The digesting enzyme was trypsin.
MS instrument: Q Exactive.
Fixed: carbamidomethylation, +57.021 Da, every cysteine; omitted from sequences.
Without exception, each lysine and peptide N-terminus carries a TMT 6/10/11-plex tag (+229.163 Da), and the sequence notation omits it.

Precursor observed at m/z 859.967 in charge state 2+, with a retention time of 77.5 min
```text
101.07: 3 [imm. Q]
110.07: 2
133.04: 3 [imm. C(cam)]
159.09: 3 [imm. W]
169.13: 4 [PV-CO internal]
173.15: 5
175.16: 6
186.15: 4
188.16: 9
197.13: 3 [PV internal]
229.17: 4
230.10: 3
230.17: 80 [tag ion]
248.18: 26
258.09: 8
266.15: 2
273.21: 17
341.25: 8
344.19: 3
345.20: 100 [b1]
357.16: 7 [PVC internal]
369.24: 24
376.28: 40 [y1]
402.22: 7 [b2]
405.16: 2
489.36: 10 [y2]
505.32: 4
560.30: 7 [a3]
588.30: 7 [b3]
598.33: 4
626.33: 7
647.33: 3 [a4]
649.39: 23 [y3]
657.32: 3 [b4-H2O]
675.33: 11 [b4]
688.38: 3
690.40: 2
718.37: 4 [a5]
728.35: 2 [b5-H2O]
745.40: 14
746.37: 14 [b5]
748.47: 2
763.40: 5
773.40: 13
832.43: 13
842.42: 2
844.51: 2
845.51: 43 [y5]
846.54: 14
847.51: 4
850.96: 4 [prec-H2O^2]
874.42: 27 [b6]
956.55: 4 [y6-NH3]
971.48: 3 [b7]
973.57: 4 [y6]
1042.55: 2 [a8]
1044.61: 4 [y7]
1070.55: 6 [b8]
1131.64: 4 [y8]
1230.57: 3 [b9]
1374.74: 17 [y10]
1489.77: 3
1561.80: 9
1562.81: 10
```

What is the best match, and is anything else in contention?
N(+0.98)GWSAQPVCIK
Chance of being right: 99%

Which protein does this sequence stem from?
Complement factor H (CFH, Q28085), residues 495 to 505; number of other genes with the same peptide: 1.

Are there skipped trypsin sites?
There are none.